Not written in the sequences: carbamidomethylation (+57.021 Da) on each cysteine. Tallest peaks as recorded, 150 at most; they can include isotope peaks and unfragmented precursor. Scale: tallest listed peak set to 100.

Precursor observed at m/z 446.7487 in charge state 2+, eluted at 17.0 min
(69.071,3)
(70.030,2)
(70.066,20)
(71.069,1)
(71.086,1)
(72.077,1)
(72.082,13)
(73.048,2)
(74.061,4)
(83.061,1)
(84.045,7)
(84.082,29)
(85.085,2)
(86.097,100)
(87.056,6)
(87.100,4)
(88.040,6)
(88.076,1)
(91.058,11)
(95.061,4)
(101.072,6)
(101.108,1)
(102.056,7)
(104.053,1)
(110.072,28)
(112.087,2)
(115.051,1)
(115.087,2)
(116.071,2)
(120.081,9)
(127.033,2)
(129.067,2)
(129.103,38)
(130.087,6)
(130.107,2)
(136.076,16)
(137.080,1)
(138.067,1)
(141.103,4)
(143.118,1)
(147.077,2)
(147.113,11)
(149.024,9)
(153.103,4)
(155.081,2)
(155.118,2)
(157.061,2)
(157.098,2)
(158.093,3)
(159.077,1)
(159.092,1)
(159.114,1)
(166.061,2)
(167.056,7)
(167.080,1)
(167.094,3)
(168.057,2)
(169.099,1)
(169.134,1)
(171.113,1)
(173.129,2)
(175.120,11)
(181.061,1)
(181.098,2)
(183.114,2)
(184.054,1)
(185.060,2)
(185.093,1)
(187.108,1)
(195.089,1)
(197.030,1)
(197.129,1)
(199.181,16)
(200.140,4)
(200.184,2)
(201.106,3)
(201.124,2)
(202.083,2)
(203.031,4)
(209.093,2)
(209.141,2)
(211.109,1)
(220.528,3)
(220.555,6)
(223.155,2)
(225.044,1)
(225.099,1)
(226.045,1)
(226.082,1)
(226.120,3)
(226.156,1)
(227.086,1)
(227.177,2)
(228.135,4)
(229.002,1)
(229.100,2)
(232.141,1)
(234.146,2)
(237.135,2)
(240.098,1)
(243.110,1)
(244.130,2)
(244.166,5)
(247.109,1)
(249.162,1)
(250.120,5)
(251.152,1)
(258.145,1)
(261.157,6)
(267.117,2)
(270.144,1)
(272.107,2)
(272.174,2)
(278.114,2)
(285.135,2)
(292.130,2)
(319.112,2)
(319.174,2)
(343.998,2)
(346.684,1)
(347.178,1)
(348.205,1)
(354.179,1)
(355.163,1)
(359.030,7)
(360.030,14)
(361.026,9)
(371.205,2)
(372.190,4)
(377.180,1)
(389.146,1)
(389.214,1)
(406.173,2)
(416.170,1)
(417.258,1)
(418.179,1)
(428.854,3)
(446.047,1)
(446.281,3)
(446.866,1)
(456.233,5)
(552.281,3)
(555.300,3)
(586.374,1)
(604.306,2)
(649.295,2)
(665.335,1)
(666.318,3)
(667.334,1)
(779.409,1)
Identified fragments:
147.11 → y1 +K
261.16 → y2 +N
389.21 → y3 +Q
552.28 → y4 +Y
666.32 → y5 +N
779.41 → y6 +L
227.18 → b2 +LL
129.10 → y1-H2O
130.09 → y1-NH3
244.13 → y2-NH3
371.21 → y3-H2O
372.19 → y3-NH3
649.30 → y5-NH3
199.18 → a2
406.17 → NYQ internal
84.05 → Imm-Q-NH3
84.08 → Imm-K-NH3
86.10 → Imm-L/I
87.06 → Imm-N
101.07 → Imm-Q
101.11 → Imm-K
136.08 → Imm-Y
85.09 → Imm-K-NH3 13C
87.10 → Imm-L/I 13C
130.11 → y1-H2O 13C
137.08 → Imm-Y 13C
200.18 → a2 13C
Possible identities:
1. LLNYQNK [99%]
Calculated monoisotopic mass: 891.4814 Da; Precursor error: +1.6 ppm; Neutral mass: 891.483 Da; Stretches of unproven order: none

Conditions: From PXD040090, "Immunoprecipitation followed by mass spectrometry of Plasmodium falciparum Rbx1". Species of origin: Plasmodium falciparum 3D7. Conditions of this sample: genotype: episomal PfRbx1-myc expression; treatment: Myc-Trap immunoprecipitation; extract: anti-Myc immunoprecipitate eluate. For digestion, trypsin was used. Run on Q Exactive HF, fragmented with HCD.